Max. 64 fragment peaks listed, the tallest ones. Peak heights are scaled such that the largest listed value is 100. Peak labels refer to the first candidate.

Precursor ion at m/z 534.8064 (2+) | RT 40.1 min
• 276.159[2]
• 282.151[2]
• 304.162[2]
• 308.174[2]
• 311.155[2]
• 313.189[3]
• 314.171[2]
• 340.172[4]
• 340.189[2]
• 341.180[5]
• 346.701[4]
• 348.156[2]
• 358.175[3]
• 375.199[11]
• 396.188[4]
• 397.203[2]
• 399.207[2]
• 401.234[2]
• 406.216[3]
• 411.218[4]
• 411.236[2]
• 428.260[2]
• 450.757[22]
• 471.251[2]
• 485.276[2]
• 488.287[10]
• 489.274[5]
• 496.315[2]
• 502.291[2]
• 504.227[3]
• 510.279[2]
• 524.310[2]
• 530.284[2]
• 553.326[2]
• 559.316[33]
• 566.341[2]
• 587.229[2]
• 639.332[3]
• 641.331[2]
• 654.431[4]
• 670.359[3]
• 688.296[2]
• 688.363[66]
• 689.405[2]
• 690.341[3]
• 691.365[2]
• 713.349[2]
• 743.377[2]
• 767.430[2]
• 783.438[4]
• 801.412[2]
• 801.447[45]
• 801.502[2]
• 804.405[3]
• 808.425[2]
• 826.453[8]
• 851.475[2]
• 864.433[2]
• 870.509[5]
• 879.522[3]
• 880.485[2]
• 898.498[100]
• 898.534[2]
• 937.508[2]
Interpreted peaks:
- y2 +ER, 304.162
- y3 +A, 375.199
- y4 +L, 488.287
- y5 +A, 559.316
- y6 +E, 688.363
- y7 +L, 801.447
- y8 +P, 898.498
- y3-NH3, 358.175
- y4-NH3, 471.251
- y6-H2O, 670.359
- y7-H2O, 783.438
- y8-H2O, 880.485
- int. LEA, 314.171
- int. PLE, 340.189
- int. PLEAL, 524.310
Putative peptide: GLPLEALAER
Estimated confidence: 0.99
PTMs: none | Chemical formula: C47H81N13O15 | Calculated monoisotopic mass: 1067.5975 Da | Precursor mass error: +0.7 ppm | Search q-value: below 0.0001 | Protein match: NADPH--hemoprotein reductase (CCNA_03159, A0A0H3CBK6) | Protein positions: 292-301 | Measured neutral mass: 1067.598 Da | Order taken from the database: G1-L2, E9-R10

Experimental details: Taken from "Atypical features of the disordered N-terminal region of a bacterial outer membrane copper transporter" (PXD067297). Species sampled: Caulobacter vibrioides NA1000. The sample: strain: NA1000; medium: PYE. Enzymatic digestion was performed using trypsin. Spectrometer: timsTOF Pro.